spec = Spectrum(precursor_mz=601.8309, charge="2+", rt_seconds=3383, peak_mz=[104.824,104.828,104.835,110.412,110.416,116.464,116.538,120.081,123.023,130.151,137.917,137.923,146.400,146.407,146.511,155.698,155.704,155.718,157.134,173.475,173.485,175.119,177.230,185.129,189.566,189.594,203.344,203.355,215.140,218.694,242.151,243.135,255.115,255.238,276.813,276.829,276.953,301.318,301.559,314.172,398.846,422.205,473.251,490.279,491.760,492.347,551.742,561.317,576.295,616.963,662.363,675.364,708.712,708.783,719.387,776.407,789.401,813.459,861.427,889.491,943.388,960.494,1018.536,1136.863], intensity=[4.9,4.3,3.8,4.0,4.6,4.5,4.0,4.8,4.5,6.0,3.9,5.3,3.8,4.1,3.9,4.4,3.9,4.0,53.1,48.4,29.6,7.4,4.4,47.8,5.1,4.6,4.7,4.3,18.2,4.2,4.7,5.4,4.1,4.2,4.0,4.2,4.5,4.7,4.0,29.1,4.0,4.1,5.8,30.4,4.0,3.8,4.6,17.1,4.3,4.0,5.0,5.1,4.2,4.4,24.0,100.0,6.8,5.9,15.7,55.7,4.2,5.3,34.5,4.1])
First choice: AIELGGTAPFAR
Conf.: 99%
Modified residues: none | Monoisotopic mass: 1201.6455 Da | Bonds covered: 8 of 11 | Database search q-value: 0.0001 | From protein: HPCH/HPAI aldolase family protein (DVU_0343, Q72F71) | Order taken from the database: A1-I2, P9-A11
What each peak is: 175.119 -> y1; 490.279 -> y4; 561.317 -> y5; 662.363 -> y6; 719.387 -> y7; 776.407 -> y8; 889.491 -> y9; 1018.536 -> y10; 185.129 -> b2; 314.172 -> b3; 473.251 -> y4-NH3; 157.134 -> a2; 215.140 -> int IE-CO; 243.135 -> int IE; 120.081 -> imm. F

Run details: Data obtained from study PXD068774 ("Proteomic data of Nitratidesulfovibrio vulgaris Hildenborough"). Sample organism: Nitratidesulfovibrio vulgaris str. Hildenborough. The sample: strain: Hildenborough DSM 644; material: whole cell pellet; treatment: no sulfamethoxazole; dose: 0 µM; medium: hydrogen, acetate, sulfate; time: day 31, late stationary phase; extract: tryptic digest of crude extract. Proteins were proteolysed with trypsin. The fragmentation method was HCD, and the measurements were made on Orbitrap Fusion.